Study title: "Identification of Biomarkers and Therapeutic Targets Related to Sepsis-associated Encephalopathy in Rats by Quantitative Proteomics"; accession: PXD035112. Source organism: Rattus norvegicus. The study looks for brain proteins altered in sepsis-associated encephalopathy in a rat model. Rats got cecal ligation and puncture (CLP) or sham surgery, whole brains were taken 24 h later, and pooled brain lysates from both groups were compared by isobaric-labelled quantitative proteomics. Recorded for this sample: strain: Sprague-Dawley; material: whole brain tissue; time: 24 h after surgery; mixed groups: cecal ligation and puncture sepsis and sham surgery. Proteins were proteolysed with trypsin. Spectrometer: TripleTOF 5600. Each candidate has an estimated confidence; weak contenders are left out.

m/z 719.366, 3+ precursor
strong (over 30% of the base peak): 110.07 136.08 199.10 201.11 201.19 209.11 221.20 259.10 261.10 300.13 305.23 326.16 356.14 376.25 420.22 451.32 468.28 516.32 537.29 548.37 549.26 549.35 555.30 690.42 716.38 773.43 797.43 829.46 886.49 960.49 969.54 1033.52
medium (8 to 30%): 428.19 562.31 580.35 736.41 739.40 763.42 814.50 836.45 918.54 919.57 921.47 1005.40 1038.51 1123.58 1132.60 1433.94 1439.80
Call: (itraq8)-YSLEYYM(ox)GLAEELVR [0.99]
Elemental formula: C91[13C]7H150N21[15N]O30S | Theoretical neutral mass: 2155.0814 Da | Matched intensity: 33% | Cleavages seen: 9 of 14 | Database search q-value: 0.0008 | Protein match: Pyruvate carboxylase, mitochondrial (Pc, P52873) | Residues: 718-732 | Protein's organism: Rattus norvegicus | Stretches of unproven order: L3-E4, A10-E11, E12-R15
Ions assigned: {"136.08": "immonium Y", "468.28": "b1+", "516.32": "y4+", "537.29": "b2-H2O+", "555.30": "b2+", "716.38": "y6+", "797.43": "b4+", "829.46": "y7+", "886.49": "y8+", "960.49": "b5+", "1033.52": "y9+", "1123.58": "b6+"}